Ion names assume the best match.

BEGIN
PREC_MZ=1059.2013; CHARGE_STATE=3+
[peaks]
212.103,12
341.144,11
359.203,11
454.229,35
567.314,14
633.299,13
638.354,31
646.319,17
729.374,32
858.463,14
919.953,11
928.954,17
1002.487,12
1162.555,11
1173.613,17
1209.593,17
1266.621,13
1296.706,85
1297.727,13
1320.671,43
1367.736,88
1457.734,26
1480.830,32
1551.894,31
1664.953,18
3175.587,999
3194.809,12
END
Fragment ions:
| m/z | ion |
|---|---|
| 646.319 | y6 |
| 729.374 | y13 2+ |
| 858.463 | y8 |
| 919.953 | b17-NH3 2+ |
| 1173.613 | y11 |
| 1320.671 | y12 |
| 1457.734 | y13 |
| 3175.587 | precursor |
Candidate: IPDRPYSLFEGMAGAIHFLSDVLGPETSR
Confidence in the match: possible
Other candidates: n/a
Precursor neutral mass: 3174.582 Da

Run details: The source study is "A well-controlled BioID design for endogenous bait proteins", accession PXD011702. The sample comes from Homo sapiens. Sample details: strain: HCT116; material: cells; treatment: doxorubicin and biotin; dose: doxorubicin 1 µM; biotin 50 µM; time: 24 h; medium: McCoy's 5A with dialyzed FBS; extract: streptavidin enrichment of biotinylated proteins. The digesting enzyme was trypsin. Acquired on Q Exactive. The peak lists were processed by MaxQuant, which moves fragments of known charge to their 1+ m/z.